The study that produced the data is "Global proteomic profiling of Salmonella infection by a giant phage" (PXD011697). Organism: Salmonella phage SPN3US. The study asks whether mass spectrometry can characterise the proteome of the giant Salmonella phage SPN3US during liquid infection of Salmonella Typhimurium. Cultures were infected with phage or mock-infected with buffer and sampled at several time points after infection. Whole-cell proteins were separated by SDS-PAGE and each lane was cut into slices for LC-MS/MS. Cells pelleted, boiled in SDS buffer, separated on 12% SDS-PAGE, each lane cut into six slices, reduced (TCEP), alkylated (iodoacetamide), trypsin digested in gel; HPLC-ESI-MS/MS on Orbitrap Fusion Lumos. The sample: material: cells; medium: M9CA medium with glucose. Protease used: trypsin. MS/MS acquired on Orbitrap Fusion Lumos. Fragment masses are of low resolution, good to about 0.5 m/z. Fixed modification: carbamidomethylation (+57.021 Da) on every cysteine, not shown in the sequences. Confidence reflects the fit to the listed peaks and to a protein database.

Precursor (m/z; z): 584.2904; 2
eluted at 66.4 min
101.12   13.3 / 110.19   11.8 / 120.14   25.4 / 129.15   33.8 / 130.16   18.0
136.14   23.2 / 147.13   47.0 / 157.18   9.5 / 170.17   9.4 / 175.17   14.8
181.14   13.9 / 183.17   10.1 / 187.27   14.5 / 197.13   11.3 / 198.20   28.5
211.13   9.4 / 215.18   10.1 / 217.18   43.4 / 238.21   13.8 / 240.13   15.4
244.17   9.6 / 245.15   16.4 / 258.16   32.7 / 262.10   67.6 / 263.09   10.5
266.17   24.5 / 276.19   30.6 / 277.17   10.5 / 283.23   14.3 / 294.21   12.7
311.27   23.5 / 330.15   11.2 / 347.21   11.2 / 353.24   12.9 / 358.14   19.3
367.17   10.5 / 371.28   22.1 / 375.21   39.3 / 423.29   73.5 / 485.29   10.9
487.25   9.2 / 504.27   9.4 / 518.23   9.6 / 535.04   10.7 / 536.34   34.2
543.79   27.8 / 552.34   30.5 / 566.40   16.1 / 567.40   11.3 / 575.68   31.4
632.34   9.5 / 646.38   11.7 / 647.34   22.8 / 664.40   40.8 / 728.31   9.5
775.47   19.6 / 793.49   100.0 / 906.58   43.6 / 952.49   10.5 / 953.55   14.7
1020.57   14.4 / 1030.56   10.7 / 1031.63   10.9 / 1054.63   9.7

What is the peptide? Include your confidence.
M[Oxidation]NIEQIFEK (near certain)

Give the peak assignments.
y1: 147.13
y2: 276.19
y3: 423.29
y4: 536.34
y5: 664.40
y6: 793.49
y7: 906.58
y8: 1020.57
b2: 262.10
b3: 375.21
b4: 504.27
b5: 632.34
y1-H2O: 129.15
y2-H2O: 258.16
y5-H2O: 646.38
y5-NH3: 647.34
y6-H2O: 775.47
b2-H2O: 244.17
b2-NH3: 245.15
b3-NH3: 358.14
b4-NH3: 487.25
b6-NH3: 728.31
a3: 347.21
precursor-H2O 2+: 575.68
immonium F: 120.14

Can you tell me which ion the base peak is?
You are looking at y6 at m/z 793.49, which corresponds to the last 6 residues (EQIFEK), charge 1+.

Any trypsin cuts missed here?
None present.

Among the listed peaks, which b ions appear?
b2, b3, b4 and b5.

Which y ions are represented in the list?
y1, y2, y3, y4, y5, y6, y7 and y8.